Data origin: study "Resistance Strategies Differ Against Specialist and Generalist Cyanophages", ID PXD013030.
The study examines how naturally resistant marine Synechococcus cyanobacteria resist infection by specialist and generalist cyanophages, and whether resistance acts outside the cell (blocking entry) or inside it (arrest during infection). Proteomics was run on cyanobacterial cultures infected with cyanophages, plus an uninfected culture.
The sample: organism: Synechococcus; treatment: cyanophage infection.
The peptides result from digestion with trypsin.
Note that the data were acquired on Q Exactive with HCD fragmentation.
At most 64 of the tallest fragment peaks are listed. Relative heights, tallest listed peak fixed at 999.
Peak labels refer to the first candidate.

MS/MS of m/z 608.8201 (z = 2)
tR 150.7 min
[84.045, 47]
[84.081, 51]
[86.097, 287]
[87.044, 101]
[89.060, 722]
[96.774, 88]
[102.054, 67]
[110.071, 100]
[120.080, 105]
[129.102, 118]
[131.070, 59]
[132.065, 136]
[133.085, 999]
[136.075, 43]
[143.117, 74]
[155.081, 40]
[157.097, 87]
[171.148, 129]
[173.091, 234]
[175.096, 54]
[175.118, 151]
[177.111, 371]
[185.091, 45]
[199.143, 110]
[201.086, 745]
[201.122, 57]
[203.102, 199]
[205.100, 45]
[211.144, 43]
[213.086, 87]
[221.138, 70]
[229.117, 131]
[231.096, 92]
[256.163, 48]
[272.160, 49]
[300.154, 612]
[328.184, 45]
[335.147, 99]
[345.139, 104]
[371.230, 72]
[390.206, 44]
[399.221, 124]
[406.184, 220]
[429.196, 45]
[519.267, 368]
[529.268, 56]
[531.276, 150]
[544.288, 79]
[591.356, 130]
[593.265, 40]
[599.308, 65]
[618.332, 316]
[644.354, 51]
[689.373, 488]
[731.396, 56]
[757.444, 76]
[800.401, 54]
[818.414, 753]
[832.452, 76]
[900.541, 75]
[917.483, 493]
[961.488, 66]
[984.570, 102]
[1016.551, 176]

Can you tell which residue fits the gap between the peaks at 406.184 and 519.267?
The difference is 113.083, which corresponds to leucine or isoleucine (L/I), residue mass 113.084.

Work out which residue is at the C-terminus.
That is arginine (R).

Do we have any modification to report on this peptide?
Yes, this peptide has carbamidomethylation on C10.

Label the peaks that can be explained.
- 818.41: y7
- 201.09: b2
- 300.15: b3
- 917.48: y8
- 689.37: y6
- 519.27: y4
- 618.33: y5
- 86.10: immonium L/I
- 173.09: a2
- 406.18: y3
- 1016.55: y9
- 175.12: y1
- 229.12: int. EV
- 171.15: int. VV-CO
- 399.22: b4
- 199.14: int. VV
- 335.15: y2
- 371.23: a4
- 102.05: immonium E
- 201.12: int. EV-CO
- 800.40: y7-H2O
- 272.16: a3
- 84.05: immonium E-H2O
- 328.18: int. EVV

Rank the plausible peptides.
AEVVEAVLAC(+57.02)R - 0.99

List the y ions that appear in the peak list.
y1, y2, y3, y4, y5, y6, y7, y8 and y9.

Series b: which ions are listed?
b2, b3 and b4.